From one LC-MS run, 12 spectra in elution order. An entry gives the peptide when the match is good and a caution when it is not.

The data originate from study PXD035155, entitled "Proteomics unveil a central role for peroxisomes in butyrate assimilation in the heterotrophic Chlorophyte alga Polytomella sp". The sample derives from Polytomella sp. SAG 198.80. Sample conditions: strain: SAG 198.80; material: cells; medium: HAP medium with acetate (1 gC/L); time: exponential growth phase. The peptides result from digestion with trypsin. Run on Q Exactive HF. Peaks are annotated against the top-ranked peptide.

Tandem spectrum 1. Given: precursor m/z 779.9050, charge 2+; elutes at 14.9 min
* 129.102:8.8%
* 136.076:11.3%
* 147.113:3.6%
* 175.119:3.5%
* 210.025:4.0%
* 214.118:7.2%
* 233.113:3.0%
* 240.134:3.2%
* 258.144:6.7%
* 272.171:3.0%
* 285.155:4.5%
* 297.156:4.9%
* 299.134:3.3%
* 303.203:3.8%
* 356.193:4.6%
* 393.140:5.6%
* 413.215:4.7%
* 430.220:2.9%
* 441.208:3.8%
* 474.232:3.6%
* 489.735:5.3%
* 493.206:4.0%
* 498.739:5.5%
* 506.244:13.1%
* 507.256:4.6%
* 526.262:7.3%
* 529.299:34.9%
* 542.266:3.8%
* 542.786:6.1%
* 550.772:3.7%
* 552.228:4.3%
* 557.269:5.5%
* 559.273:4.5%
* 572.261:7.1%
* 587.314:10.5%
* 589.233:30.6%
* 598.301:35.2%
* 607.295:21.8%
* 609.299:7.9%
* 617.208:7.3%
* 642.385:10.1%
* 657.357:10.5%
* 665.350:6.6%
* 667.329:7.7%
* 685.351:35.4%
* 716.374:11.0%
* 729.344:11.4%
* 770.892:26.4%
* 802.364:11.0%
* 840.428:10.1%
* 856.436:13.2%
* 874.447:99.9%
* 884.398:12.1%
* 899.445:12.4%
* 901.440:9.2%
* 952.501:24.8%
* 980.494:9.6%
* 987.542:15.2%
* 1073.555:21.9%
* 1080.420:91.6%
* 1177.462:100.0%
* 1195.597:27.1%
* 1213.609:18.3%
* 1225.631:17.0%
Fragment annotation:
129.102  y1-H2O
147.113  y1
258.144  y2-H2O
297.156  b3-H2O
506.244  y4
572.261  b5
607.295  y5
657.357  a6
667.329  b6-H2O
685.351  b6
770.892  precursor-H2O^2
856.436  y8-H2O
874.447  y8
952.501  b9
987.542  y9
Likeliest peptide: KGEQELPGLTTEEK
Conf.: 80%
Close rivals: -

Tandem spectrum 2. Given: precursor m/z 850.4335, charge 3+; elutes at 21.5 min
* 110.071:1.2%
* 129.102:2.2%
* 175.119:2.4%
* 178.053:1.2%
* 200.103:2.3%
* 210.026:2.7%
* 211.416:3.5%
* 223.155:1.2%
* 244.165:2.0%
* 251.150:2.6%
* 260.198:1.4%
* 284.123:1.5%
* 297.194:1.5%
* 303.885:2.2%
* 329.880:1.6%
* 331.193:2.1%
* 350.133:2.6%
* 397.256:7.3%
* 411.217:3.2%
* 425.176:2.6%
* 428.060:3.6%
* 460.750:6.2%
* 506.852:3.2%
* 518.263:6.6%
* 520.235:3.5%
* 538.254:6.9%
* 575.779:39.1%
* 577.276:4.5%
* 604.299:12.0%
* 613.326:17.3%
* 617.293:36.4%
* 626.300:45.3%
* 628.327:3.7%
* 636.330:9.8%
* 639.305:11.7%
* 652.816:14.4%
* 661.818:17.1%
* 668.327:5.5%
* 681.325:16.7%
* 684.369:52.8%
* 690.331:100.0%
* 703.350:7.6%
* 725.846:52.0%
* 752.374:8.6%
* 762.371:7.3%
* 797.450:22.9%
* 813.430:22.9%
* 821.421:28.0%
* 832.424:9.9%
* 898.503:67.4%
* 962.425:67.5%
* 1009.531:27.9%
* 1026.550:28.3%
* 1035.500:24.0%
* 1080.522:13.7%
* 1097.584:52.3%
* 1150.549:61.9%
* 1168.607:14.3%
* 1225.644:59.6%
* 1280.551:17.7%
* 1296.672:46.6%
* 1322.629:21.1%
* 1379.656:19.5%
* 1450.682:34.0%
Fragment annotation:
110.071  immonium H
129.102  y1-H2O
200.103  int AQ
223.155  int HL-CO
251.150  int HL
260.198  y2
397.256  y3
411.217  b7^2
425.176  int ASEH
460.750  b8^2
518.263  b9^2
575.779  b10^2
613.326  y5
617.293  b11-H2O^2
626.300  b11^2
652.816  b12-H2O^2
661.818  b12^2
681.325  b13-H2O^2
684.369  y6
690.331  b13^2
725.846  b14^2
752.374  b15-H2O^2
797.450  y7
821.421  b7
898.503  y8
1009.531  y9-NH3
1026.550  y9
1097.584  y10
1150.549  b10
1225.644  y12
1296.672  y13
1322.629  b12
1379.656  b13
1450.682  b14
Likeliest peptide: LGVHREEVDDTAGAAQTIASEHLK via the M+2 peak
Conf.: 99%
Close rivals: -
Backbone bonds with an ion: 15 of 23; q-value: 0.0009; From protein: Prephenate dehydratase domain-containing protein (PPAR00522_LOCUS5723, A0A7S0UU47)

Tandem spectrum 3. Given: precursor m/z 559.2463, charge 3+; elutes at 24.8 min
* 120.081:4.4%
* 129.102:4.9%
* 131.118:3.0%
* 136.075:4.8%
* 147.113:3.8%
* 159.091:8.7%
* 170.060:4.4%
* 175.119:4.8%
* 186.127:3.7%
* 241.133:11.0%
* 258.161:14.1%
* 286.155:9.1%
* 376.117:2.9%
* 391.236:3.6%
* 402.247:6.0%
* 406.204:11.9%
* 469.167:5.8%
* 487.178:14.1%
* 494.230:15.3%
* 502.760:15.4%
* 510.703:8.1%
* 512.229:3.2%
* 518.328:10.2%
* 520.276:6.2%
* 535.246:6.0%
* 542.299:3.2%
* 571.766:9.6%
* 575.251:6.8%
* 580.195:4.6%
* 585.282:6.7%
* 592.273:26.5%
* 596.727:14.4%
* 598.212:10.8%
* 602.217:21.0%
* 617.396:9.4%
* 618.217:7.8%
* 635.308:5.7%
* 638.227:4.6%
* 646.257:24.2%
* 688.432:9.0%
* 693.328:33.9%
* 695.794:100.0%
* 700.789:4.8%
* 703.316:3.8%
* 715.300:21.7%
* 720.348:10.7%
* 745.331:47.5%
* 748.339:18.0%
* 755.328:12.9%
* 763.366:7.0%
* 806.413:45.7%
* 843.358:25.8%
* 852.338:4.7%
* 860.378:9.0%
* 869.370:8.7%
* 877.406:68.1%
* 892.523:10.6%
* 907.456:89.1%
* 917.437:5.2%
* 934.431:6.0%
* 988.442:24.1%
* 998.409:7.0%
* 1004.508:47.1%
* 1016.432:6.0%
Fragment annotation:
136.075  immonium Y
159.091  immonium W
175.119  y1
258.161  a2
286.155  b2
406.204  y4
510.703  y9^2
535.246  y5
592.273  y6
596.727  y11^2
646.257  y12^2
695.794  y13^2
745.331  y14^2
755.328  y7
869.370  y8
Likeliest peptide: WVVVGDENYGEGSSR with a sodium ion in place of a proton (+21.982 Da); the site is not settled
Conf.: 90%
Close rivals: -

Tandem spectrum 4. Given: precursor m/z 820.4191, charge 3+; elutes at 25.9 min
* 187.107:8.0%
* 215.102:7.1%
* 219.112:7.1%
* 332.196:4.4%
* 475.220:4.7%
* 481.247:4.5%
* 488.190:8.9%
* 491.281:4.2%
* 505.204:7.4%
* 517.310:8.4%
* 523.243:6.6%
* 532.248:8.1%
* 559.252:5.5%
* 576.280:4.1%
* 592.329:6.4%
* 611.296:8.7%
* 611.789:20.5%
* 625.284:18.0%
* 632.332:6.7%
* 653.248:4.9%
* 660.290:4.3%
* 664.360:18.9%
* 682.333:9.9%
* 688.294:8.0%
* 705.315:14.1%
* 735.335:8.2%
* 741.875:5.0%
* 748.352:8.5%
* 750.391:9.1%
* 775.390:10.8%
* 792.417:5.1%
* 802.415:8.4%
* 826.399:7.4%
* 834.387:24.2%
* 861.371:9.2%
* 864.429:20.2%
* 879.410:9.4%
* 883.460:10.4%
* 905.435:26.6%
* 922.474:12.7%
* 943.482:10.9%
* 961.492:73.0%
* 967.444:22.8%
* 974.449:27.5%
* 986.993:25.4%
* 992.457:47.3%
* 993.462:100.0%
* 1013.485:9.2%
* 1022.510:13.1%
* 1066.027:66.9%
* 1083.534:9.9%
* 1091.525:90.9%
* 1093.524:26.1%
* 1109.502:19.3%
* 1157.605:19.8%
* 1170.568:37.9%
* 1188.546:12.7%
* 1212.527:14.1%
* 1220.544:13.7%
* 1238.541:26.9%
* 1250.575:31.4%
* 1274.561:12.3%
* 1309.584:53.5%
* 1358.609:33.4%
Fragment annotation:
187.107  a2
215.102  b2
481.247  y10^2
491.281  y5
592.329  y6
750.391  y8
792.417  y16-NH3^2
864.429  y9
922.474  y18^2
943.482  y10-H2O
961.492  y10
986.993  y19^2
1022.510  y20^2
1066.027  y21^2
1157.605  y12
1188.546  b11
Likeliest peptide: DVISAEDQSSRLPVPNSATGSLSK via the M+1 peak
Conf.: 99%
Close rivals: -
Backbone bonds with an ion: 12 of 23; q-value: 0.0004; From protein: Uncharacterized protein (PPAR00522_LOCUS154, A0A7S0YD06)

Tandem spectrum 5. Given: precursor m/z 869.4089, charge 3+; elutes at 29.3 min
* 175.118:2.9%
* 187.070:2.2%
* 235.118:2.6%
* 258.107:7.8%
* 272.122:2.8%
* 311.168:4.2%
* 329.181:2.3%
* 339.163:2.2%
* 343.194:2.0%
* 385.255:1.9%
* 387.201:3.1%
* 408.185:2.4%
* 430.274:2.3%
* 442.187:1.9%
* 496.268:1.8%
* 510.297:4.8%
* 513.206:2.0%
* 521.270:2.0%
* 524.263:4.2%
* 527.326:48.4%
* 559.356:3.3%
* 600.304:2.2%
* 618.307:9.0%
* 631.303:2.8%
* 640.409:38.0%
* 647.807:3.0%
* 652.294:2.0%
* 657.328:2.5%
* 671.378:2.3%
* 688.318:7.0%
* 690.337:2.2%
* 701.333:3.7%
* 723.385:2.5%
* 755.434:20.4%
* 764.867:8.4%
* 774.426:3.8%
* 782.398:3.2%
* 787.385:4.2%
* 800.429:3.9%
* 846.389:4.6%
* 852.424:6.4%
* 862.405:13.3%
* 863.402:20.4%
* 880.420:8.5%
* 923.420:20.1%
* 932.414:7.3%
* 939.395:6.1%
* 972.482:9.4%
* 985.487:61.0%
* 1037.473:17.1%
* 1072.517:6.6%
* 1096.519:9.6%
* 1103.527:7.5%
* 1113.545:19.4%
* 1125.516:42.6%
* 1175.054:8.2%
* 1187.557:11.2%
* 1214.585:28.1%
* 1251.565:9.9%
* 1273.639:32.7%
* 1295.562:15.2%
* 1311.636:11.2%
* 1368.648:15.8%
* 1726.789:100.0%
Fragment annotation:
175.118  y1
187.070  b2
235.118  int HP
258.107  b3
339.163  b4-H2O
387.201  int VC[Propionamide]L
430.274  y4
442.187  int PTQD
510.297  y5-NH3
513.206  b5-H2O
524.263  int C[Propionamide]LVH
527.326  y5
640.409  y6
647.807  y12-NH3^2
755.434  y7
863.402  precursor-H2O^3
880.420  b8
923.420  y17-H2O^2
985.487  y9
1096.519  y10-NH3
1113.545  y10
1125.516  y20^2
1175.054  y21^2
1214.585  y11
1295.562  b12
1311.636  y12
1726.789  y16
Likeliest peptide: EGAVC[Propionamide]LVHPTC[Carbamidomethyl]GPTQDDDIPGVVR
Conf.: 75%
Close rivals: -

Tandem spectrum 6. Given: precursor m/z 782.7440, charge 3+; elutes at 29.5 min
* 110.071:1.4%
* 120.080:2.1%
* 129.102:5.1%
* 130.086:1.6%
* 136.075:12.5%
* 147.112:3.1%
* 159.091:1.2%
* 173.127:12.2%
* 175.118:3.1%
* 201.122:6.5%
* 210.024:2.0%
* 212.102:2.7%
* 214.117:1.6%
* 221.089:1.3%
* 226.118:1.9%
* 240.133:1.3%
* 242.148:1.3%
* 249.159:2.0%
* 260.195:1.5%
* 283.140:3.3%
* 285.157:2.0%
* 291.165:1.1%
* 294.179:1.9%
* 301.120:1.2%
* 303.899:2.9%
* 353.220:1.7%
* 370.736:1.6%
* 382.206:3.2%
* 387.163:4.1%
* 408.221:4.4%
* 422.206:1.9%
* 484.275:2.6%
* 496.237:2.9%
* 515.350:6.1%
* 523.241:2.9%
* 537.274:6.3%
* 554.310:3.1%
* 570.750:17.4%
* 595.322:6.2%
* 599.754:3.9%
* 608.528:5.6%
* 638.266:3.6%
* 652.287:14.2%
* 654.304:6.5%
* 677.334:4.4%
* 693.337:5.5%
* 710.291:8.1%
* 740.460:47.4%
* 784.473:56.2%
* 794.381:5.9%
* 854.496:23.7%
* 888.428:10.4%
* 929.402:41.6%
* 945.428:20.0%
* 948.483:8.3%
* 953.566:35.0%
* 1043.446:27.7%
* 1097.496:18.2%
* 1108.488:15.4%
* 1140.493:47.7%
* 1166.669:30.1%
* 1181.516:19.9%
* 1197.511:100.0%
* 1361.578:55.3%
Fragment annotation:
129.102  y1-H2O
130.086  y1-NH3
136.075  immonium Y
147.112  y1
159.091  immonium W
214.117  int GGV
260.195  y2
370.736  y7^2
382.206  int PQGV
515.350  y5
740.460  y7
794.381  b16-H2O^2
854.496  y8
888.428  b8
945.428  b9
953.566  y9
1108.488  b10
1166.669  y12
Likeliest peptide: KWENSGSVGYAGGVVNPQGVVLK via the M+1 peak
Conf.: 90%
Close rivals: -
Backbone bonds with an ion: 10 of 22; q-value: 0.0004

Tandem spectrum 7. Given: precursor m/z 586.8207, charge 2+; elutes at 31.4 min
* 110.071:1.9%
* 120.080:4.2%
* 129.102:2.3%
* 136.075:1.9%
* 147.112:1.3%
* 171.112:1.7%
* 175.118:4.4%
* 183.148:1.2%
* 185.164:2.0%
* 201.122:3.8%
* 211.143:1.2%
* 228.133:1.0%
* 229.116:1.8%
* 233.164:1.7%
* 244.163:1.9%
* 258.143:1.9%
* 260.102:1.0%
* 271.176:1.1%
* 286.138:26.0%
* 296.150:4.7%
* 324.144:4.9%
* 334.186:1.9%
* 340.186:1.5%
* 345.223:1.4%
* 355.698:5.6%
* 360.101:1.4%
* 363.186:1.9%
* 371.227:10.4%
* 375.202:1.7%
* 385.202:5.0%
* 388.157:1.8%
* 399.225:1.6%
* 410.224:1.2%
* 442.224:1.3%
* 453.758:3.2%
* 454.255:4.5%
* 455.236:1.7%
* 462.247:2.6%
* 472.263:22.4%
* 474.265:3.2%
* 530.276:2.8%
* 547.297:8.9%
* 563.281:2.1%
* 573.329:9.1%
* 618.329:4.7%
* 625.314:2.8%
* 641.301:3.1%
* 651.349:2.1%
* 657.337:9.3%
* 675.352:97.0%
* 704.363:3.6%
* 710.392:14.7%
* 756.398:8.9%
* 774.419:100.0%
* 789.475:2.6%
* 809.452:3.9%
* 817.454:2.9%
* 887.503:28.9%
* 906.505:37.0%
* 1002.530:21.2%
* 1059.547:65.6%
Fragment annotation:
171.112  b2
175.118  y1
201.122  int DI-CO
228.133  int VGA
229.116  int DI
258.143  a3
260.102  int GW[Oxidation]
271.176  y2-NH3
286.138  b3
371.227  a4
385.202  int GDIV
388.157  int GAGW[Oxidation]
399.225  b4
472.263  y3-H2O
530.276  y10^2
547.297  y4
618.329  y5
675.352  y6
774.419  y7
887.503  y8
1002.530  y9
1059.547  y10
Likeliest peptide: IGDIVGAGW[Oxidation]IR
Conf.: 75%
Close rivals: -

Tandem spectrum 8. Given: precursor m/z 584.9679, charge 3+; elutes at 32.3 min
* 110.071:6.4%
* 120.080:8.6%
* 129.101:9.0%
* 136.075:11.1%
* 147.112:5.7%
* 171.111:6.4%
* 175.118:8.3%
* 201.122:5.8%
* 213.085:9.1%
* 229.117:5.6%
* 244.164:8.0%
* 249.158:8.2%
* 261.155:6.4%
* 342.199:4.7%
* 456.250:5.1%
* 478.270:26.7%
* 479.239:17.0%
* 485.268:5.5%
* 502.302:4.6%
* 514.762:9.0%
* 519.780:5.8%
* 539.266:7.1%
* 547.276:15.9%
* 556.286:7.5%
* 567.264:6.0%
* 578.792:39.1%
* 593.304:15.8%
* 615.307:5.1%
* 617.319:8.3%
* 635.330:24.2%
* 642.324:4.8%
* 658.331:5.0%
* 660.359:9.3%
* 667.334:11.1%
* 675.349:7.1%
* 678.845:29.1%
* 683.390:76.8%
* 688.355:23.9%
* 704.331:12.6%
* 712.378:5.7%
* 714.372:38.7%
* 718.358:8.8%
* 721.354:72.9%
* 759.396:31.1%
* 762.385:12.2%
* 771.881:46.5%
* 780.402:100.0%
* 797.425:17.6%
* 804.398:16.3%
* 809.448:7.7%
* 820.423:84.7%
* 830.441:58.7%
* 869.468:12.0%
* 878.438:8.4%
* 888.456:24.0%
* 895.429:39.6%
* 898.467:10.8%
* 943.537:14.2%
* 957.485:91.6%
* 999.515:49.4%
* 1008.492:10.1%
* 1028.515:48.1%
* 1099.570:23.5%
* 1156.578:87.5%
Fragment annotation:
110.071  immonium H
120.080  immonium F
171.111  int LG
175.118  y1
201.122  int SL
213.085  int PD
478.270  y4
479.239  y8^2
514.762  y9^2
547.276  y16^3
578.792  y11^2
593.304  y5
635.330  y12^2
678.845  y13^2
704.331  y6-NH3
714.372  y14^2
721.354  y6
771.881  y15^2
820.423  y7
957.485  y8
1028.515  y9
1099.570  y10
1156.578  y11
Likeliest peptide: LPDASLGAAHVQDVFGR
Conf.: 75%
Close rivals: -

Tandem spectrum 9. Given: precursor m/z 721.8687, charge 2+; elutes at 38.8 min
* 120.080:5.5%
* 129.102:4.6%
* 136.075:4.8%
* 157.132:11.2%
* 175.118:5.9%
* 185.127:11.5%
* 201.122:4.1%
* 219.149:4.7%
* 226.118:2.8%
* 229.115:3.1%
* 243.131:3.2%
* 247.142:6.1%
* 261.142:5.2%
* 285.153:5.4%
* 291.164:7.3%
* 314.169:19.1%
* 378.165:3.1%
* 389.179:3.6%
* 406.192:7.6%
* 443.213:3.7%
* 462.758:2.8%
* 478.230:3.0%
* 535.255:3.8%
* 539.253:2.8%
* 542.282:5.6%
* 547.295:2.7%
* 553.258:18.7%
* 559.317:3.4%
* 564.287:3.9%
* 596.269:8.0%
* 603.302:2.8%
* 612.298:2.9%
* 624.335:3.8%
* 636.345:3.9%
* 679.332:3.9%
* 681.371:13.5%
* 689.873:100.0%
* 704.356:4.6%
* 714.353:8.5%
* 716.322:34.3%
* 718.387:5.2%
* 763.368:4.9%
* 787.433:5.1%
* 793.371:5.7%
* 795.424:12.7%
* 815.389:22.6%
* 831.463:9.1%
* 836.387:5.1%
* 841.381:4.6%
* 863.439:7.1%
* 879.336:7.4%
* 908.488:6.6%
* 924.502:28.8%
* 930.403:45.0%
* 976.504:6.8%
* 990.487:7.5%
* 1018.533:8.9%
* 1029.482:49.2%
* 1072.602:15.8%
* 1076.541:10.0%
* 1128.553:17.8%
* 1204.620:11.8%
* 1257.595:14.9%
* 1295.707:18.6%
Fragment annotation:
120.080  immonium F
129.102  y1-H2O
136.075  immonium Y
157.132  a2
185.127  b2
201.122  int EV-CO
229.115  int EV
243.131  int IE
291.164  y3
314.169  b3
378.165  int DVY
406.192  y4
443.213  int EVVD
535.255  y5-H2O
553.258  y5
716.322  y6
815.389  y7
1029.482  y9
1128.553  y10
1257.595  y11
Likeliest peptide: AIEVVDVYFDGSK via the M+1 peak
Conf.: 99%
Close rivals: -
Backbone bonds with an ion: 8 of 12; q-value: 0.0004; From protein: Pyridoxamine kinase/Phosphomethylpyrimidine kinase domain-containing protein (PPAR00522_LOCUS16969, A0A7S0V9R0)

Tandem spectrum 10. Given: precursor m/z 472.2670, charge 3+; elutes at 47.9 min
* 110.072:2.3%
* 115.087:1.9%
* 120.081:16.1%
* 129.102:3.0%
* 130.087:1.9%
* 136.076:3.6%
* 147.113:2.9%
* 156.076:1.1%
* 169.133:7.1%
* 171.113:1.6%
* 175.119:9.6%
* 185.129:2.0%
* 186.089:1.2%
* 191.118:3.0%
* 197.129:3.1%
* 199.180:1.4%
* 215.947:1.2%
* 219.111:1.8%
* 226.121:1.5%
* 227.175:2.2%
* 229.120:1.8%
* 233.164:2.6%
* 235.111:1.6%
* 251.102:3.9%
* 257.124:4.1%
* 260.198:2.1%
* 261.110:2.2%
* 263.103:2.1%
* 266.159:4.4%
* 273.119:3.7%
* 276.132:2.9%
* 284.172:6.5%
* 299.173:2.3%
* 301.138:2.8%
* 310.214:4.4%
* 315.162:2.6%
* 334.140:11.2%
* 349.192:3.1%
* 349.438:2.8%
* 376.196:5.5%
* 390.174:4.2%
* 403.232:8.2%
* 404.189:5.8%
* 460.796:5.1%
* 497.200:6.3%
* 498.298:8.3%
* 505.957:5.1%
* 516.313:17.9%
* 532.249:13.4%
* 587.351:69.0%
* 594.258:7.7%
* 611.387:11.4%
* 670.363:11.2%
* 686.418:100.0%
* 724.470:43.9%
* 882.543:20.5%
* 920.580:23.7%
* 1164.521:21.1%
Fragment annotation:
115.087  a2
120.081  immonium F
169.133  int PV-CO
171.113  int VA
175.119  y1
185.129  int AL
186.089  int AN
197.129  int PV
199.180  int LL-CO
227.175  int LL
229.120  int LD
257.124  b3
273.119  y2-NH3
276.132  int FQ
376.196  a4
390.174  int NFQ
403.232  y3
404.189  b4
498.298  y4-H2O
516.313  y4
532.249  b5
587.351  y5
686.418  y6
882.543  y8
Likeliest peptide: AANFQPVVALLDR via the M+1 peak
Conf.: 99%
Close rivals: -
Backbone bonds with an ion: 8 of 12; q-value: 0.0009

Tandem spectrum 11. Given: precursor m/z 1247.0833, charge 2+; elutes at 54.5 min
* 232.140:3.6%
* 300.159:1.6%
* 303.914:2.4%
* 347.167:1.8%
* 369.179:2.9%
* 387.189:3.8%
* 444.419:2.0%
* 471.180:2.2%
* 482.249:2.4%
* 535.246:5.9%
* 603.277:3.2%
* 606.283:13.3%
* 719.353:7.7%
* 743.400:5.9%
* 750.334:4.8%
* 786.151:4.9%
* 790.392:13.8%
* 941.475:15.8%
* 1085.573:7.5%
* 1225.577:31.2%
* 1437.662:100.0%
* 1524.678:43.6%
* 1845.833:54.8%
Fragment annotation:
232.140  y2
347.167  y3
369.179  b4-H2O
387.189  b4
535.246  y5
606.283  y6
790.392  y8
1225.577  y12
1437.662  y14
1524.678  y15
1845.833  y18
Likeliest peptide: SLEGLFSSFSPDGNTYAIATSDGR via the M+1 peak
Conf.: 90%
Close rivals: -
Backbone bonds with an ion: 10 of 23; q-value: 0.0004; From protein: Anaphase-promoting complex subunit 4 WD40 domain-containing protein (PPAR00522_LOCUS9821, A0A7S0YD14)

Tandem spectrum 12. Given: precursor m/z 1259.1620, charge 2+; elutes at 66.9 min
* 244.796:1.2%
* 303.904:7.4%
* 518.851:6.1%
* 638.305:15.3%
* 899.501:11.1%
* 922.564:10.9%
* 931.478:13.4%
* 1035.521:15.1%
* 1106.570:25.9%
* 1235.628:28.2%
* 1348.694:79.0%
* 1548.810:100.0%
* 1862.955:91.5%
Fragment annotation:
638.305  b6-NH3
931.478  y7-NH3
1106.570  y9
1348.694  y11
1548.810  y13
1862.955  y16
Likeliest peptide: QLADNISNLTVLEASW[Dioxidation]LSEILR
Conf.: 35%
Close rivals: -